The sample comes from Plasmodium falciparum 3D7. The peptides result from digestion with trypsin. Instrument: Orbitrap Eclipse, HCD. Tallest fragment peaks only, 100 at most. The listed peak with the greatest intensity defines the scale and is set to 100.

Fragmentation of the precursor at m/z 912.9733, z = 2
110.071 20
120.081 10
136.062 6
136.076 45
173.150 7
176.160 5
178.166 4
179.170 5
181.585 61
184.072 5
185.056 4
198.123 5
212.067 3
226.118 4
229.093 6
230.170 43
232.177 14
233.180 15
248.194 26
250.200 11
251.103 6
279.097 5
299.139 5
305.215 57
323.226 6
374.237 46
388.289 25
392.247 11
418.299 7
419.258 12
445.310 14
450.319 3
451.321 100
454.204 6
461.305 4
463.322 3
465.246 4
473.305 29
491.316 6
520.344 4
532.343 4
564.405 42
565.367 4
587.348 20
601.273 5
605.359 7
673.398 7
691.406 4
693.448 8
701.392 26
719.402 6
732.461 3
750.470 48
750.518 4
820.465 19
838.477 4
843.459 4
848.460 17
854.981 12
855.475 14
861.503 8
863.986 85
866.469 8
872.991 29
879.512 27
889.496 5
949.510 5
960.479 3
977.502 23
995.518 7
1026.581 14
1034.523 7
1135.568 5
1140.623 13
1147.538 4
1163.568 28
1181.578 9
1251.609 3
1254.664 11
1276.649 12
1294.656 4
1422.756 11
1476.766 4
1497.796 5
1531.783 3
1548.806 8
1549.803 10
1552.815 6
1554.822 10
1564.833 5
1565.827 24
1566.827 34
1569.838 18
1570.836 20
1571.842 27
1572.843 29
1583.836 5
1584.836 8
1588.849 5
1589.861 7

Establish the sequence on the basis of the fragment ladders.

Precursor m/z 912.9733 at 2+ works out to 1823.932 Da neutral mass.

y ladder, read from the C-terminal end, beginning with water plus a proton (19.018):
y1 451.321: +432.303 = K(+304.21)
y2 564.405: +113.084 = L/I
y3 693.448: +129.043 = E
y4 750.470: +57.022 = G
y5 879.512: +129.042 = E
y6 1026.581: +147.069 = F
y7 1140.623: +114.042 = N
y8 1254.664: +114.041 = N
End of the y ladder to MH+: 570.28 = a gap, not read here

Together the steps give {570.28}NNFEGELK[TMTpro], with each open stretch written as its mass. L is written for L/I.

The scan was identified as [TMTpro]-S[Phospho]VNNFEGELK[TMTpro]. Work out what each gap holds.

570.28 Da is [TMTpro]-S[Phospho]V, whose residues add up to 570.274.
Total: 1823.932 Da calculated, 1823.932 Da from the precursor.

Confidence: high
Explained peaks:
- 451.32: y1 +K[TMTpro]
- 564.41: y2 +L
- 693.45: y3 +E
- 750.47: y4 +G
- 879.51: y5 +E
- 1026.58: y6 +F
- 1140.62: y7 +N
- 1254.66: y8 +N
- 732.46: y4-H2O
- 861.50: y5-H2O
- 473.31: b2-H3PO4
- 587.35: b3-H3PO4
- 701.39: b4-H3PO4
- 848.46: b5-H3PO4
- 977.50: b6-H3PO4
- 1034.52: b7-H3PO4
- 1163.57: b8-H3PO4
- 1276.65: b9-H3PO4
- 863.99: precursor-H3PO4²⁺
- 120.08: immonium F
- 305.22: intact tag